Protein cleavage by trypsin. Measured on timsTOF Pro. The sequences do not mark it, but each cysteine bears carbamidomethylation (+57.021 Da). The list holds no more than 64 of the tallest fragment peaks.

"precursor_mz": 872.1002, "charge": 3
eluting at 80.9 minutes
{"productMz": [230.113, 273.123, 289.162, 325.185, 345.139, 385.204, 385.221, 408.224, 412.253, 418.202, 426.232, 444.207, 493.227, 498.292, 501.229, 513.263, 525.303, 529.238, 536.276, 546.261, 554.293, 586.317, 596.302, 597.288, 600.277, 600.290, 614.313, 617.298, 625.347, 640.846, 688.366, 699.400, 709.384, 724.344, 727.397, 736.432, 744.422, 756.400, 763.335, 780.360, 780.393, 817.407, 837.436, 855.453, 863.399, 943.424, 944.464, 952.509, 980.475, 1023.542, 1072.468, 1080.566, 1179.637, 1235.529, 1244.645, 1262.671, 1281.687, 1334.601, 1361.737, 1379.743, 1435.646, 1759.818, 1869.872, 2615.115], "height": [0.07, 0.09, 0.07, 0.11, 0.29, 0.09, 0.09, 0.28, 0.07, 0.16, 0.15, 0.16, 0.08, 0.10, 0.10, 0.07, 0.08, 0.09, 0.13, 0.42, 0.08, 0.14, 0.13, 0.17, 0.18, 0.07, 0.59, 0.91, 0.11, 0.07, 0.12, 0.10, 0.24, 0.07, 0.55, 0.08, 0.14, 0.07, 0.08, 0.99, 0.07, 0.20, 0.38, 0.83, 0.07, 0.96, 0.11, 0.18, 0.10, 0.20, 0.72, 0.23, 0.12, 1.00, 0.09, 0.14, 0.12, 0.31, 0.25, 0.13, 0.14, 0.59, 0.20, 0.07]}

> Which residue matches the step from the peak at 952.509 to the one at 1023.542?
The peaks are 71.033 apart, matching alanine (A) with residue mass 71.037.

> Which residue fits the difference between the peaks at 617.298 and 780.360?
Measured gap 163.062 versus residue mass 163.063: a match to tyrosine (Y).

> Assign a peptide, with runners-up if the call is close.
#1 TQDVGLLQPAGVTVYEYYAQENR, probability 99%

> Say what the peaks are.
289.162,y2 +NR
418.202,y3 +E
546.261,y4 +Q
617.298,y5 +A
780.360,y6 +Y
943.424,y7 +Y
1072.468,y8 +E
1235.529,y9 +Y
1334.601,y10 +V
1435.646,y11 +T
1759.818,y15
230.113,b2 +TQ
345.139,b3 +D
444.207,b4 +V
501.229,b5 +G
614.313,b6 +L
727.397,b7 +L
855.453,b8 +Q
952.509,b9 +P
1023.542,b10 +A
1080.566,b11 +G
1179.637,b12 +V
1379.743,b14 +TV
529.238,y4-NH3
600.277,y5-NH3
763.335,y6-NH3
1869.872,y16-H2O
596.302,b6-H2O
597.288,b6-NH3
709.384,b7-H2O
837.436,b8-H2O
1262.671,b13-H2O
1361.737,b14-H2O
586.317,a6
699.400,a7
325.185,int. PAGV
385.204,int. DVGL
412.253,int. GLLQ
426.232,int. PAGVT
493.227,int. TVYE
525.303,int. PAGVTV